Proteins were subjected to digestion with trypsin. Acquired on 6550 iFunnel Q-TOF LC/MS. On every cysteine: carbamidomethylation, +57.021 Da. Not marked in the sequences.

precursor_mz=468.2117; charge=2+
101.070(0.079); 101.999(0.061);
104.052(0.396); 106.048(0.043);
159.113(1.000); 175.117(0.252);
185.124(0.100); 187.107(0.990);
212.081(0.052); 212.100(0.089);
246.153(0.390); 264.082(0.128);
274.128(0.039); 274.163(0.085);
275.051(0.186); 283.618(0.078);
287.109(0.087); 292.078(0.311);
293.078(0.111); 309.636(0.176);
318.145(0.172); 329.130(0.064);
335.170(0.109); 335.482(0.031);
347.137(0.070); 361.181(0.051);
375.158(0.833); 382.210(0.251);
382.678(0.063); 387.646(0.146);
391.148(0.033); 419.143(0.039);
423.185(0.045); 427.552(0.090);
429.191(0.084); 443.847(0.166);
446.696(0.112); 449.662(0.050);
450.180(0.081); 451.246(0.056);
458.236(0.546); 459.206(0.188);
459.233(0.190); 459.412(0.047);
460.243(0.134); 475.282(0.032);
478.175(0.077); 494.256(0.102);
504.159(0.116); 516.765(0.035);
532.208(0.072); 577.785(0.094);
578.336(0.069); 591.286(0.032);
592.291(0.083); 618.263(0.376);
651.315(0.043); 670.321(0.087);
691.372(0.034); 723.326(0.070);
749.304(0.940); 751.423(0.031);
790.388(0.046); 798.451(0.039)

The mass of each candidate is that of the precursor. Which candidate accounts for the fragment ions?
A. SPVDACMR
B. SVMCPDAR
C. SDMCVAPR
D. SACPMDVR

B, peptide SVMCPDAR.

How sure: 90%
Interpreted peaks: 175.117 y1; 246.153 y2; 361.181 y3; 458.236 y4; 618.263 y5; 309.636 y5^2+; 749.304 y6; 375.158 y6^2+; 187.107 b2; 318.145 b3; 478.175 b4; 159.113 a2; 450.180 a4; 459.206 parent-H2O^2+; 264.082 internal-MC-CO; 292.078 internal-MC; 391.148 internal-VMC; 504.159 internal-MCPD; 104.052 immonium M